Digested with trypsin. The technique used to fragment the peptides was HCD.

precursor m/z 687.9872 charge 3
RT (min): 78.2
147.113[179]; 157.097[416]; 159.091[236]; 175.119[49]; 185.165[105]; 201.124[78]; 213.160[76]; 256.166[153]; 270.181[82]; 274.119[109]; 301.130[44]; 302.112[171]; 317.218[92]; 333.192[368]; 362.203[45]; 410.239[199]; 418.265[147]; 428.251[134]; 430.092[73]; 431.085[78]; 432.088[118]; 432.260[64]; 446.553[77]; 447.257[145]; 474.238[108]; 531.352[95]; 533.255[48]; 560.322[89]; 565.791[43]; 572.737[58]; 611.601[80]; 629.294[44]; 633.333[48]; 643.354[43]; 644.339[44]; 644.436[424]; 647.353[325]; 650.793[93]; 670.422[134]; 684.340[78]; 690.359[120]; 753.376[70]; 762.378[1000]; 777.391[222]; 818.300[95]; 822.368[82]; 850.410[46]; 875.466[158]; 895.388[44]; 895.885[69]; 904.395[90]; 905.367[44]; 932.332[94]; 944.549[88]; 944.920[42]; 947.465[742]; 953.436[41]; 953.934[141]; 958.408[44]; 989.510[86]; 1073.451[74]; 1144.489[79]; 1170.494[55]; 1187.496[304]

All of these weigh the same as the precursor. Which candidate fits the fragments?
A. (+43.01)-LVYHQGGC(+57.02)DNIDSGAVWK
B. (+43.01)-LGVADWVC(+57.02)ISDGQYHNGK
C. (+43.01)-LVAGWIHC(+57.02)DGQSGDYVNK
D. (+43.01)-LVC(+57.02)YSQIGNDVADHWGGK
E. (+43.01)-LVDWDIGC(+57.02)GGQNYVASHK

(A)

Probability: 99%
Fragment annotation: 147.113 y1, 333.192 y2, 432.260 y3, 560.322 y5, 647.353 y6, 762.378 y7, 875.466 y8, 989.510 y9, 822.368 y15²⁺, 953.436 y17²⁺, 157.097 b1, 256.166 b2, 684.340 b5, 958.408 b8, 1073.451 b9, 1187.496 b10, 650.793 b11²⁺, 895.388 y16-NH3²⁺, 944.920 y17-NH3²⁺, 301.130 int. YH, 159.091 imm W, 895.885 y16-NH3²⁺ isotope